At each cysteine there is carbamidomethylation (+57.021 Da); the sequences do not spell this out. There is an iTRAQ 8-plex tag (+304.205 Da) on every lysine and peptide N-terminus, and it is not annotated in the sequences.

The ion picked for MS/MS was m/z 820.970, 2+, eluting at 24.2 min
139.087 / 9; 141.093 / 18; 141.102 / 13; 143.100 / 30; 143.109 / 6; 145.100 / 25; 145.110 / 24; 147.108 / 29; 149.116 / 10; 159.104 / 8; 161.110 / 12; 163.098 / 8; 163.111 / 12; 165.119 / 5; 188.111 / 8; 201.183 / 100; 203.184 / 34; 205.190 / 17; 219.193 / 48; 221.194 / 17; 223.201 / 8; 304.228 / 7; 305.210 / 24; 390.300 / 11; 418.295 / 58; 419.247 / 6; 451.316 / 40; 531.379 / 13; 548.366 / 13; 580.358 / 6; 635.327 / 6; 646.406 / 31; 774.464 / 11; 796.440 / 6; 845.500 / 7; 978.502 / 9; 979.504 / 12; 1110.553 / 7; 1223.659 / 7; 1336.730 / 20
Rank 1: LLDQASEEK - 0.99
Formula: C57[13C]14H121N17[15N]2O24
Bond coverage: 7 of 8
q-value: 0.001
Measured neutral mass: 1639.925 Da
Explained peaks:
139.087 / 9 n/a; 141.093 / 18 n/a; 141.102 / 13 n/a; 143.100 / 30 n/a; 143.109 / 6 n/a; 145.100 / 25 n/a; 145.110 / 24 n/a; 147.108 / 29 n/a; 149.116 / 10 n/a; 159.104 / 8 n/a; 161.110 / 12 n/a; 163.098 / 8 n/a; 163.111 / 12 n/a; 165.119 / 5 n/a; 188.111 / 8 n/a; 201.183 / 100 n/a; 203.184 / 34 n/a; 205.190 / 17 n/a; 219.193 / 48 n/a; 221.194 / 17 n/a; 223.201 / 8 n/a; 304.228 / 7 n/a; 305.210 / 24 cleaved tag; 390.300 / 11 a1; 418.295 / 58 b1; 419.247 / 6 n/a; 451.316 / 40 y1; 531.379 / 13 b2; 548.366 / 13 n/a; 580.358 / 6 y2; 635.327 / 6 n/a; 646.406 / 31 b3; 774.464 / 11 b4; 796.440 / 6 y4; 845.500 / 7 b5; 978.502 / 9 y6-NH3; 979.504 / 12 n/a; 1110.553 / 7 y7; 1223.659 / 7 n/a; 1336.730 / 20 n/a

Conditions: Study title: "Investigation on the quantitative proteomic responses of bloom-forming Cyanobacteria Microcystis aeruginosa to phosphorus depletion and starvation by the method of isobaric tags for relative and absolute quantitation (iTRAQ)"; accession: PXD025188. Organism(s): Microcystis aeruginosa. Experimental condition: strain: FACHB-905; material: cells; medium: BG-11 with varied phosphorus; time: 7 days; mixed conditions: phosphorus 5.4 mg/L (2 replicates), 0.054 mg/L (3 replicates), 0 mg/L (3 replicates); fraction: SCX fraction 7. Digested with trypsin. For these measurements the instrument was Q Exactive HF and fragmentation was done by HCD.